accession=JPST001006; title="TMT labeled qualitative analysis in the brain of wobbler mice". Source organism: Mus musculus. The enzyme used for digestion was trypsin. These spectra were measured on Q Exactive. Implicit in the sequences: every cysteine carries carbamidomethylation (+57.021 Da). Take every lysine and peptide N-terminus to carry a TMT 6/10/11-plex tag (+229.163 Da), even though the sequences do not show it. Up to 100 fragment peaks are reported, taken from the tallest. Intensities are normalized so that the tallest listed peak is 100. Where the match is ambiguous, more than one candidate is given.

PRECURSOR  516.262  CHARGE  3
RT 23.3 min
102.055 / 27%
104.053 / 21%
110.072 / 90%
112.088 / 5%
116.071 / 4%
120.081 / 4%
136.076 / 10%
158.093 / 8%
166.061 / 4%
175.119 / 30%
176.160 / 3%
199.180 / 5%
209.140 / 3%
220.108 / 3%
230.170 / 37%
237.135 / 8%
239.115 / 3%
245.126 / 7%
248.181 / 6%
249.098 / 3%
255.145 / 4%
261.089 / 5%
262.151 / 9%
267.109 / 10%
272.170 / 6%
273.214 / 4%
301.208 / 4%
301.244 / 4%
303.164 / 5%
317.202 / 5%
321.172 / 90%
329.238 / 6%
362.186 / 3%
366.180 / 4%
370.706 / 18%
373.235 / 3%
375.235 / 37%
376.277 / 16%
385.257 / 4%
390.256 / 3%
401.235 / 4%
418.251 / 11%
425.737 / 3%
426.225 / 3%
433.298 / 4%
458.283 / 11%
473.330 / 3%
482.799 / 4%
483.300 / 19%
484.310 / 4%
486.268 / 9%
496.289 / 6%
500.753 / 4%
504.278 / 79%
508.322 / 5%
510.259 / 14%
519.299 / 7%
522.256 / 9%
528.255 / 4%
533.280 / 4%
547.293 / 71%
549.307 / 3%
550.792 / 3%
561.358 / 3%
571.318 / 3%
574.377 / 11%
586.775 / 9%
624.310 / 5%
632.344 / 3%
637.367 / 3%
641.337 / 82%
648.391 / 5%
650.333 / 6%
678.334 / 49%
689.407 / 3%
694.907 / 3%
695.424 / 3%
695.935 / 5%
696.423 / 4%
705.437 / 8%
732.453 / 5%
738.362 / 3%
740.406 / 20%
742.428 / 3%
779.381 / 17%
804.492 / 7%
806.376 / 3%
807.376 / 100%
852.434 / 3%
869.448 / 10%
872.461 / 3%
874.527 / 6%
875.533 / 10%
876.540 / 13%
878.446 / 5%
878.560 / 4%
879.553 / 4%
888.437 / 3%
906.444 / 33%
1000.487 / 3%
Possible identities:
  STEMEVHELSR	very high
Mods: only the fixed ones
Molecular formula: C61[13C]4H108N17[15N]O23S
Explained intensity: 77%
Bond coverage: 10 of 10
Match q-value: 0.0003
From protein: Phosphatase and actin regulator 1 (Phactr1, Q2M3X8)
Protein positions: 562-572
Organism: Mus musculus
Order taken from the database: none
Annotation:
175.119 → y1
262.151 → y2
375.235 → y3
504.278 → y4
641.337 → y5
321.172 → y5^2
740.406 → y6
370.706 → y6^2
869.448 → y7
1000.487 → y8
500.753 → y8^2
317.202 → b1
418.251 → b2
547.293 → b3
678.334 → b4
807.376 → b5
906.444 → b6
522.256 → b7^2
586.775 → b8^2
158.093 → y1-NH3
245.126 → y2-NH3
486.268 → y4-H2O
624.310 → y5-NH3
426.225 → y7-H2O^2
888.437 → b6-H2O
390.256 → a2
519.299 → a3
779.381 → a5
878.446 → a6
510.259 → p-H2O^3
209.140 → VH-CO internal
237.135 → VH internal
239.115 → HE-CO internal
249.098 → HE-H2O internal
261.089 → EM internal
267.109 → HE internal
366.180 → EVH internal
102.055 → E immonium
104.053 → M immonium
110.072 → H immonium
112.088 → R-NH3 immonium
230.170 → cleaved tag